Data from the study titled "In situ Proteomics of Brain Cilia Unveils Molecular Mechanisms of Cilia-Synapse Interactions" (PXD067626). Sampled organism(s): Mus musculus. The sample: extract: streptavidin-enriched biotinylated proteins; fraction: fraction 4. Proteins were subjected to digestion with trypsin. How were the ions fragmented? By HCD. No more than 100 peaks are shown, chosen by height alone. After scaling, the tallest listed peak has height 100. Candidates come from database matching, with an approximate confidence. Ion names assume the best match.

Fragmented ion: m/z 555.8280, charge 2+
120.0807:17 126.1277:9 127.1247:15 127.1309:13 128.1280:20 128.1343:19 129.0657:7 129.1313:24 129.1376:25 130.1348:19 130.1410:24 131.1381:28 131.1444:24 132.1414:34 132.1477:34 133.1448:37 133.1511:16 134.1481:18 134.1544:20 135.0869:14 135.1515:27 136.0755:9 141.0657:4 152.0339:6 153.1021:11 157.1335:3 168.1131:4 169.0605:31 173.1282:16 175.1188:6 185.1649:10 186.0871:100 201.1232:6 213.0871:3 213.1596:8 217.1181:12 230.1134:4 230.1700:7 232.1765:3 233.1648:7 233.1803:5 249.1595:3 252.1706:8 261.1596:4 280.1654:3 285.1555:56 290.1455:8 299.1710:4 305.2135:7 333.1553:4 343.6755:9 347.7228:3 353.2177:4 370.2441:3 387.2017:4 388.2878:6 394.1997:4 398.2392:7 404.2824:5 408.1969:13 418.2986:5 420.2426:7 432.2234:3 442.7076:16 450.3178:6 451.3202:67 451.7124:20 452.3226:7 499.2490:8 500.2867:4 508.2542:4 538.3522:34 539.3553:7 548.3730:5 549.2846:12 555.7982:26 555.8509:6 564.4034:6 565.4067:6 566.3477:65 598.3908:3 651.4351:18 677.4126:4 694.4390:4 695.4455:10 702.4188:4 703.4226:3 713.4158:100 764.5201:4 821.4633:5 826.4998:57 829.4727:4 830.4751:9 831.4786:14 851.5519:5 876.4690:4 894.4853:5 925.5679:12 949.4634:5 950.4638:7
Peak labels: 120.08 (Imm-F), 126.13 (reporter ion), 127.12 (reporter ion), 127.13 (reporter ion), 128.13 (reporter ion), 128.13 (reporter ion), 129.13 (reporter ion), 129.14 (reporter ion), 130.13 (reporter ion), 130.14 (reporter ion), 131.14 (reporter ion), 131.14 (reporter ion), 132.14 (reporter ion), 132.15 (reporter ion), 133.14 (reporter ion), 133.15 (reporter ion), 134.15 (reporter ion), 134.15 (reporter ion), 135.15 (reporter ion), 169.06 (b2-17), 185.16 (internal VL-28), 186.09 (b2), 213.16 (internal VL), 233.16 (internal LF-28), 261.16 (internal LF), 285.16 (b3), 305.21 (whole tag), 370.24 (a4), 398.24 (b4), 451.32 (y1), 452.32 (y1 13C), 566.35 (y2), 713.42 (y3), 826.50 (y4), 925.57 (y5)
Sequence: GQVLFDK(+304.21) (confidence 0.98)
PTMs: a TMTpro tag on K7; Explained intensity: 67%; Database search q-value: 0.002; Measured neutral mass: 1109.641 Da; Order not fixed by the main ion series: G1-Q2